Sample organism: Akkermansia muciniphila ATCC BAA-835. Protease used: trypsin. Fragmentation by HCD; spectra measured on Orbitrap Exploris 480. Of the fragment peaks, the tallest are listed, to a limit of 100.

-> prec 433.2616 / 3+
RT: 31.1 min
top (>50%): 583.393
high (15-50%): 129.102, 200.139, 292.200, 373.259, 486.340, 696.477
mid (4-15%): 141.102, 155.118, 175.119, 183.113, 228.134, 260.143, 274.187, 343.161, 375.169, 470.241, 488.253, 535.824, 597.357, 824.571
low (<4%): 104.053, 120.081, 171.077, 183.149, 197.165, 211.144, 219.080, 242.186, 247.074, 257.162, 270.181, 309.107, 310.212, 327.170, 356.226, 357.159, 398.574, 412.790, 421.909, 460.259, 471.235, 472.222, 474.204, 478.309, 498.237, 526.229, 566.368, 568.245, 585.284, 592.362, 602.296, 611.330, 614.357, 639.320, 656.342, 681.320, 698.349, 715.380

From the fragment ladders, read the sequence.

Precursor at m/z 433.2616 and 3+, hence neutral mass 1296.763 Da.

Start at 19.018 (water plus a proton) and follow the y series from the C-terminus:
y1 175.119: +156.101 = R
y2 274.187: +99.068 = V
y3 373.259: +99.072 = V
y4 486.340: +113.081 = L/I
y5 583.393: +97.053 = P
y6 696.477: +113.084 = L/I
y7 824.571: +128.094 = K
From the final y ion to the full peptide (MH+): 473.20 = a stretch that the mass alone does not identify

From the N-terminus, the b series, with one proton (1.007) as its origin:
b2 228.134: +227.127 = a gap that could be A + R, or L/I + N, or Q + V
b3 343.161: +115.027 = D
b4 474.204: +131.043 = M
b5 602.296: +128.092 = K
b6 715.380: +113.084 = L/I

Combined: (227.127 Da)DMKLPLVVR. These steps give only the mass of each gap. Leu and Ile weigh the same, so both are written L.

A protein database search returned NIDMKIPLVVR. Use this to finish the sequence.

Gap 227.127 -> NI (227.127)
Peptide mass: 1296.759 Da (calculated).

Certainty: confident, 99%
Peaks accounted for: [(583.393, "y5"), (200.139, "a2"), (373.259, "y3"), (696.477, "y6"), (292.200, "y5²⁺"), (486.340, "y4"), (488.253, "internal IDMK"), (535.824, "y9²⁺"), (175.119, "y1"), (274.187, "y2"), (228.134, "b2"), (343.161, "b3"), (824.571, "y7"), (260.143, "internal MK"), (375.169, "internal DMK"), (183.149, "internal IP-CO"), (219.080, "internal DM-CO"), (211.144, "internal IP"), (412.790, "y7²⁺"), (715.380, "b6"), (478.309, "y8²⁺"), (566.368, "y5-NH3"), (310.212, "internal PLV"), (474.204, "b4"), (104.053, "immonium M"), (698.349, "b6-NH3"), (247.074, "internal DM"), (257.162, "y2-NH3"), (602.296, "b5"), (356.226, "y3-NH3"), (242.186, "internal KI"), (592.362, "y10²⁺")]